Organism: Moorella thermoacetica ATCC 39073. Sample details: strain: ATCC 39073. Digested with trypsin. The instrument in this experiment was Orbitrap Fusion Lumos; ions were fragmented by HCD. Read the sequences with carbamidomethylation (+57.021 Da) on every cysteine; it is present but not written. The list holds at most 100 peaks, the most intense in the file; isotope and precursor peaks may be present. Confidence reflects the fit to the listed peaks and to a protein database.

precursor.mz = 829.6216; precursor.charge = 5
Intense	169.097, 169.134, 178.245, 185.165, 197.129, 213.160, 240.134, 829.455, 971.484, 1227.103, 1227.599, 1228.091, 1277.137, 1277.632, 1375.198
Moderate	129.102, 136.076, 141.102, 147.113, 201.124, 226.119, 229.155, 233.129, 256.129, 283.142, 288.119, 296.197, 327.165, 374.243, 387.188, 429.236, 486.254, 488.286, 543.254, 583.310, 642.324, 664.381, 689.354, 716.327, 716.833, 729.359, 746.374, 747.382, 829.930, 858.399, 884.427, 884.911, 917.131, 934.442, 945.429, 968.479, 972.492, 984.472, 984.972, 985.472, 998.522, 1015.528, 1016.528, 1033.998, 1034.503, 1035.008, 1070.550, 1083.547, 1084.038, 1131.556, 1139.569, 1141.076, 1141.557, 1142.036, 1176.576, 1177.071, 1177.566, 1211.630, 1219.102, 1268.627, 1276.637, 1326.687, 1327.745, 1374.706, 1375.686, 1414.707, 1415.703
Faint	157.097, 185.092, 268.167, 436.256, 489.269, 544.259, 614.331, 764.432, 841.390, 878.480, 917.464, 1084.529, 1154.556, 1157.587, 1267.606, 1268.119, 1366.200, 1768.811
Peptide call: LVTDPYGPQVSPAAPVVTADVVTVSHEHFDHNYLNNIK
ID confidence: high
Theoretical neutral mass: 4143.0702 Da; Matched intensity: 59%; Cleavages seen: 23 of 37; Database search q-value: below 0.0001; Neutral mass: 4143.072 Da
Assigned peaks:
129.102  y1-H2O
136.076  Y immonium
147.113  y1
185.165  a2
213.160  b2
240.134  internal-PAA
256.129  internal-SPA
268.167  internal-APV
283.142  internal-GPQ
288.119  internal-TAD
296.197  b3-H2O
327.165  internal-SPAA
374.243  y3
387.188  internal-VTAD
429.236  b4
436.256  internal-PAAPV
488.286  y4
583.310  internal-PVVTAD
642.324  internal-PYGPQV
689.354  b6
746.374  b7
747.382  b7 isotope
764.432  y6
878.480  y7
884.427  y14++
971.484  b9
972.492  b9 isotope
984.472  y16++
984.972  y16++ isotope
985.472  y16++ 2nd isotope
998.522  y8-NH3
1015.528  y8
1016.528  y8 isotope
1033.998  y17++
1034.503  y17++ isotope
1035.008  y17++ 2nd isotope
1070.550  b10
1083.547  y18++
1139.569  b11-H2O
1141.076  y19++
1157.587  b11
1176.576  y20++
1177.071  y20++ isotope
1177.566  y20++ 2nd isotope
1227.103  y21++
1227.599  y21++ isotope
1228.091  y21++ 2nd isotope
1267.606  y22-H2O++
1276.637  y22++
1277.137  y22++ isotope
1277.632  y22++ 2nd isotope
1366.200  y24-NH3++
1374.706  y24++
1375.198  y24++ isotope
1414.707  y11
1415.703  y11 isotope